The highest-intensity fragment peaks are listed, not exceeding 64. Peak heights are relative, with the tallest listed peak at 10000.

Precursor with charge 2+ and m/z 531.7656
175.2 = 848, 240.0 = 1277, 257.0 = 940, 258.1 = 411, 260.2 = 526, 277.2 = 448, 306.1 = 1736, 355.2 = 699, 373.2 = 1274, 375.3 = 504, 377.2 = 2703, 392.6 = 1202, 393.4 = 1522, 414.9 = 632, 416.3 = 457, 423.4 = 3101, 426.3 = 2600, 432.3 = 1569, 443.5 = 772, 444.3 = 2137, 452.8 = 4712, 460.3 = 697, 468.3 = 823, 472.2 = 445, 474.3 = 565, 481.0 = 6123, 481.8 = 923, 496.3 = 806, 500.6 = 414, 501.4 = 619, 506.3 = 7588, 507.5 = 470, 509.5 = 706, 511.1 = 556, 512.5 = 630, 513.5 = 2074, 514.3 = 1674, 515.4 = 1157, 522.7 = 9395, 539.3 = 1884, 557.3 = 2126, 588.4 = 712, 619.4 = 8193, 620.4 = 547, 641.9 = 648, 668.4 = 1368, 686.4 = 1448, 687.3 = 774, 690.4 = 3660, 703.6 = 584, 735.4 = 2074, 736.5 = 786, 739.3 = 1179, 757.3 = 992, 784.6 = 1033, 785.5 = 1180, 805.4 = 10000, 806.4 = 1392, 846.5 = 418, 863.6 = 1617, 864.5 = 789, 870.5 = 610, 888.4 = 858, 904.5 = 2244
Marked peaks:
* 175.2 = y1
* 306.1 = y2
* 377.2 = y3
* 506.3 = y4
* 619.4 = y5
* 690.4 = y6
* 805.4 = y7
* 904.5 = y8
* 452.8 = y8 2+
* 496.3 = y9 2+
* 373.2 = b4
* 444.3 = b5
* 557.3 = b6
* 686.4 = b7
* 757.3 = b8
* 888.4 = b9
* 355.2 = b4-H2O
* 426.3 = b5-H2O
* 539.3 = b6-H2O
* 668.4 = b7-H2O
* 739.3 = b8-H2O
* 870.5 = b9-H2O
* 416.3 = a5
* 522.7 = prec-H2O 2+
* 507.5 = y4 M+1
* 620.4 = y5 M+1
* 687.3 = b7 M+1
* 806.4 = y7 M+1
ID: ASVDAIEAMR (prob. 99%)
Modified residues: none
Precursor mass error: -0.8 ppm
Backbone bonds with an ion: 9 of 9
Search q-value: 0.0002

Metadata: Differential ultracentrifugation (10 000 S and 100 S), protein extraction, SDS-PAGE with 10 slices per lane, in-gel trypsin digestion, C18 ZipTip cleanup, Easy-nLC II nano-HPLC with LTQ Orbitrap Velos MS/MS. Digested with trypsin. Precursors were fragmented using CID; instrument: LTQ Orbitrap Velos. Fragment masses are of low resolution, good to about 0.5 m/z.